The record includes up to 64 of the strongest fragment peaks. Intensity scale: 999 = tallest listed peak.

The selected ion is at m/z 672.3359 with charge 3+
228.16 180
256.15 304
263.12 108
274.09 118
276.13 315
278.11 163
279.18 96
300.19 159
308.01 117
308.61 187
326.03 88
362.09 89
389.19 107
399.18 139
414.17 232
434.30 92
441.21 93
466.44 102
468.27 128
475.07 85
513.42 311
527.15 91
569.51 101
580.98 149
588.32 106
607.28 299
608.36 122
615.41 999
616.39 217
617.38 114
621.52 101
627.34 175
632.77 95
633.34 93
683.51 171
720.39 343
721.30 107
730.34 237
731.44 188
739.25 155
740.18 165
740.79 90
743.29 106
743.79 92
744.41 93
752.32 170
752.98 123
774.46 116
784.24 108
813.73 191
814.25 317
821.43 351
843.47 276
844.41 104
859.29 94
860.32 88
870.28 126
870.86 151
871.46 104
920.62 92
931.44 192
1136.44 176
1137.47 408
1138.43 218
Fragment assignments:
y2 +TR: 276.13
y3 +L: 389.19
y5 +PE: 615.41
y6 +D: 730.34
y7 +L: 843.47
y11^2: 621.52
b7: 774.46
b15^2: 814.25
b4-H2O: 399.18
b5-H2O: 527.15
y5 M+1: 616.39
y7 M+1: 844.41
Peptide call: SVTEQQTPSDVLDPELTR
Confidence: 0.90
Modified residues: none | Molecular formula: C84H139N23O34 | Calculated mass: 2013.9855 Da | Precursor mass error: +0.2 ppm | Explained intensity: 27% | Bonds covered: 6 of 17 | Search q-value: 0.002 | Observed mass: 2013.986 Da | Cleavage: one end was not made by the enzyme | Residues the ladder does not order: S1-T7, P8-V11, P14-E15, T17-R18

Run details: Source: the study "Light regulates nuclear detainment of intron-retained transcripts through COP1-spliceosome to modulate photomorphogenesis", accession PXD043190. Organism: Arabidopsis thaliana. Conditions of this sample: genotype: DCS6 overexpression (YFP tag); treatment: immunoprecipitation bait DCS6 (YFP tag). The peptides result from digestion with trypsin. Instrument: Orbitrap Fusion, HCD. Fragment masses are of low resolution, good to about 0.5 m/z.